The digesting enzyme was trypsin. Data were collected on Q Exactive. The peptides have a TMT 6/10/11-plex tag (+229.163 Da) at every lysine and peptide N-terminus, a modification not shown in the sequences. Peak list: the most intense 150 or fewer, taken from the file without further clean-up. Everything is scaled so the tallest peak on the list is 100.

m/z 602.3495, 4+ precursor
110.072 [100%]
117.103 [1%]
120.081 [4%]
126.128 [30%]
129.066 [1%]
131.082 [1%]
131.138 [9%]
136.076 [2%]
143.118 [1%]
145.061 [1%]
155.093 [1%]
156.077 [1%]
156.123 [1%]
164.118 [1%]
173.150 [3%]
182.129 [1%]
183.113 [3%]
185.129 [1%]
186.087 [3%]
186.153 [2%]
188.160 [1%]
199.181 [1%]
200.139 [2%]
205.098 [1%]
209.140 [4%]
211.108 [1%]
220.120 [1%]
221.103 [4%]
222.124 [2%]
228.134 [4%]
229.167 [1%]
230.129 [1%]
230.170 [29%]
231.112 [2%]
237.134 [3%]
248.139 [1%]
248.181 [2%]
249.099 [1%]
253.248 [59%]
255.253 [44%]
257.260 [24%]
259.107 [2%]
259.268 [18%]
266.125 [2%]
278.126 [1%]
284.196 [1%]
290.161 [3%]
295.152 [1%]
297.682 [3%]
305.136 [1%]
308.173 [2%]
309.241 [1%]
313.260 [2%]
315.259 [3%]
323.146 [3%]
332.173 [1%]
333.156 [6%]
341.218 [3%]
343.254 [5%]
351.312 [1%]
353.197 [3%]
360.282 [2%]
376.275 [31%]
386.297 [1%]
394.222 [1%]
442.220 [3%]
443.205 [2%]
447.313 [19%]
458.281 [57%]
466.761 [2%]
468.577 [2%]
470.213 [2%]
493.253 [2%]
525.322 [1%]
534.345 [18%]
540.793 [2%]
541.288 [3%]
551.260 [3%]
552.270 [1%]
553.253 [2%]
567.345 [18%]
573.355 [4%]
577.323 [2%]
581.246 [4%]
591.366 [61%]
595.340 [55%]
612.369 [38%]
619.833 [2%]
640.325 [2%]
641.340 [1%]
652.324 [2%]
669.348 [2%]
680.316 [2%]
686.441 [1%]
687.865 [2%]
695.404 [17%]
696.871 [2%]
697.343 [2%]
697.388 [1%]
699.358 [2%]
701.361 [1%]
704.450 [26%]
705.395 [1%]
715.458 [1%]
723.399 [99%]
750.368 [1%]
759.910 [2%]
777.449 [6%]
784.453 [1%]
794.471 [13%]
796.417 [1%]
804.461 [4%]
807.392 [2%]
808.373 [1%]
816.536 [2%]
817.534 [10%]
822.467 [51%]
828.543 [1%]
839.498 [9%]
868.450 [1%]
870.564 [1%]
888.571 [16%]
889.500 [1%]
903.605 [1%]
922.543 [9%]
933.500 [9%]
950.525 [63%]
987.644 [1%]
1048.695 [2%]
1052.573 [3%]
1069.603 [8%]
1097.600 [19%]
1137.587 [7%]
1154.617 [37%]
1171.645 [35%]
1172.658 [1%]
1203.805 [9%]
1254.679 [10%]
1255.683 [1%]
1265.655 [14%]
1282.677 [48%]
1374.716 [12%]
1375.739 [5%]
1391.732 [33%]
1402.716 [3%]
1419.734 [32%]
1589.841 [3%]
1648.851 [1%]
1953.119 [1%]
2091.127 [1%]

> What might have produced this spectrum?
LDHQVQFGQHVALLGSAK (almost certain)

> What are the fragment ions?
110.072 is H immonium, 120.081 is F immonium, 126.128 is reporter, 131.138 is reporter, 145.061 is internal GS, 185.129 is internal AL, 186.087 is internal GQ, 200.139 is internal QV-CO, 205.098 is internal FG, 209.140 is internal HV-CO, 228.134 is internal QV, 230.170 is cleaved tag, 237.134 is internal HV, 266.125 is internal HQ, 284.196 is internal VAL, 308.173 is internal HVA, 315.259 is a1, 323.146 is internal GQH, 333.156 is internal QFG, 343.254 is b1, 353.197 is b4-H2O++, 376.275 is y1, 447.313 is y2, 458.281 is b2, 466.761 is b6-H2O++, 470.213 is internal FGQH, 493.253 is internal HQVQ, 534.345 is y3, 540.793 is b7-NH3++, 567.345 is a3, 573.355 is y4-H2O, 577.323 is b3-H2O, 591.366 is y4, 595.340 is b3, 686.441 is y5-H2O, 695.404 is a4, 701.361 is b10-H2O++, 704.450 is y5, 705.395 is b4-H2O, 723.399 is b4, 759.910 is b11++, 794.471 is a5, 804.461 is b5-H2O, 817.534 is y6, 822.467 is b5, 870.564 is y7-H2O, 888.571 is y7, 933.500 is b6-NH3, 950.525 is b6, 987.644 is y8, 1069.603 is a7, 1097.600 is b7, 1137.587 is b8-NH3, 1154.617 is b8, 1254.679 is a9, 1255.683 is a9 isotope, 1265.655 is b9-NH3, 1282.677 is b9, 1391.732 is a10, 1402.716 is b10-NH3, 1419.734 is b10, 1589.841 is b12

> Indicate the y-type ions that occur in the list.
y1, y2, y3, y4, y5, y6, y7 and y8.

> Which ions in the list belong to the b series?
b1, b2, b3, b4, b5, b6, b7, b8, b9, b10, b11 and b12.